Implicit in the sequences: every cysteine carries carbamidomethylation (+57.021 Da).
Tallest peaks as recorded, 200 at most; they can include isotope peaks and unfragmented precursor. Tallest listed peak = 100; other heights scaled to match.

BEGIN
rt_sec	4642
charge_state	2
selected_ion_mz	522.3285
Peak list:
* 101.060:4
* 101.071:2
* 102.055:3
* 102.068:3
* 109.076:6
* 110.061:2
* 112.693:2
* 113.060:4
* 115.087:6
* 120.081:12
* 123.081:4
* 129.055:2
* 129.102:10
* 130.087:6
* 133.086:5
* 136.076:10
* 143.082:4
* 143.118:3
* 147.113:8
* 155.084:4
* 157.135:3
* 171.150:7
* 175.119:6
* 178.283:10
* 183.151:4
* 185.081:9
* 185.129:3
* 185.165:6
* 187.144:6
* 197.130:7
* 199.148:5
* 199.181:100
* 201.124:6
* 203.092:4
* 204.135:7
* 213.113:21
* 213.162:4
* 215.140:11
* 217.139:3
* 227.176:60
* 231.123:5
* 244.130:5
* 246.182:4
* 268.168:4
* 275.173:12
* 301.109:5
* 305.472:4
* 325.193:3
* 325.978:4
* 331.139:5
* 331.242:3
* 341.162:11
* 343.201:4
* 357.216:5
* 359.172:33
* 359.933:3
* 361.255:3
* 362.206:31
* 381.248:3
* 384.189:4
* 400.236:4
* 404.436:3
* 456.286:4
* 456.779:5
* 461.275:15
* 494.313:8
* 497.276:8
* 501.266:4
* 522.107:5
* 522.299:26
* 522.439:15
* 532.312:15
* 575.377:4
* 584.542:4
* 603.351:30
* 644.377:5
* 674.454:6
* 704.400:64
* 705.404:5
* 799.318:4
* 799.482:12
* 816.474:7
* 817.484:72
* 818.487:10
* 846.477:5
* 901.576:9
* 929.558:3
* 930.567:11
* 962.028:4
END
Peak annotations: 147.113 y1 +K, 204.135 y2 +G, 275.173 y3 +A, 362.206 y4 +S, 461.275 y5 +V, 532.312 y6 +A, 603.351 y7 +A, 704.400 y8 +T, 817.484 y9 +I, 930.567 y10 +L, 227.176 b2 +LL, 129.102 y1-H2O, 130.087 y1-NH3, 400.236 y9-H2O^2, 456.779 y10-H2O^2, 199.181 a2, 115.087 int AA-CO, 143.082 int AA, 187.144 int IT-CO, 197.130 int IT-H2O, 215.140 int IT, 244.130 int TAA, 343.201 int TAAV, 357.216 int ITAA, 705.404 y8 M+1, 818.487 y9 M+1
Proposed sequence: LLITAAVSAGK
Assignment confidence: 0.99
Modifications: none | Molecular formula: C47H86N12O14 | Calculated monoisotopic mass: 1042.6386 Da | Precursor mass error: +3.6 ppm | Share of listed intensity explained: 57% | Backbone bonds with an ion: 10 of 10 | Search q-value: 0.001

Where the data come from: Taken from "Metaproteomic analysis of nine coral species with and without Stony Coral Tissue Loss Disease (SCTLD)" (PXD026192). Recorded for this sample: organism: Colpophyllia natans; material: coral nubbin (tissue with skeleton). The proteins had been digested by trypsin. The mass spectrometer used for acquisition was Orbitrap Fusion Lumos.